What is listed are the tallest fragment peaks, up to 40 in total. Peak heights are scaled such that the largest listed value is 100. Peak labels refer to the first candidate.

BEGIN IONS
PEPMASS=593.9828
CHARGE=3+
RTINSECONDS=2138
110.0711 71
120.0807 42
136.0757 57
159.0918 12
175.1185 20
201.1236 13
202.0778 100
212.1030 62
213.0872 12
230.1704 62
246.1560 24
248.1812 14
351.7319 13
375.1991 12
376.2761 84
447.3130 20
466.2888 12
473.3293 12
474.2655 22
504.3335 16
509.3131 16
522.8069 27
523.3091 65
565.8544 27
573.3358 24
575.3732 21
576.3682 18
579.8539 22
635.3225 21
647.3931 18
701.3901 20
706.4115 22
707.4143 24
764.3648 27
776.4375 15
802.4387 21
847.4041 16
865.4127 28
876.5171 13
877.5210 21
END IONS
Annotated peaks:
- 175.1185: y1
- 246.1560: y2
- 375.1991: y3
- 474.2655: y4
- 573.3358: y5
- 701.3901: y6
- 802.4387: y7
- 635.3225: b3
- 764.3648: b4
- 865.4127: b5
- 847.4041: b5-H2O
- 120.0807: imm(F)
- 230.1704: cleaved tag
Peptide candidates:
#1 [+229.1629]-FEQ[+0.9840]ETLTQVVEAR 95%
Modifications: a TMT 6/10/11-plex tag on the N-terminus and deamidation on Q3
Elemental formula: C75[13C]4H127N18[15N]O27
Error: +0.7 ppm
Share of listed intensity explained: 30%
Backbone bonds with an ion: 10 of 12
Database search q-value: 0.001
Precursor neutral mass: 1778.927 Da
Residues whose order the peaks leave open: F1-Q3

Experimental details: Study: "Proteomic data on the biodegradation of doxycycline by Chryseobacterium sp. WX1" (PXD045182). Organism(s): Chryseobacterium sp. P567. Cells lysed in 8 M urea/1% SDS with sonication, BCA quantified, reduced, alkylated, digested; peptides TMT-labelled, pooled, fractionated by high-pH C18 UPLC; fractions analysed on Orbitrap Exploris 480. Digested with trypsin. Instrument: Orbitrap Exploris 480; fragmentation: HCD.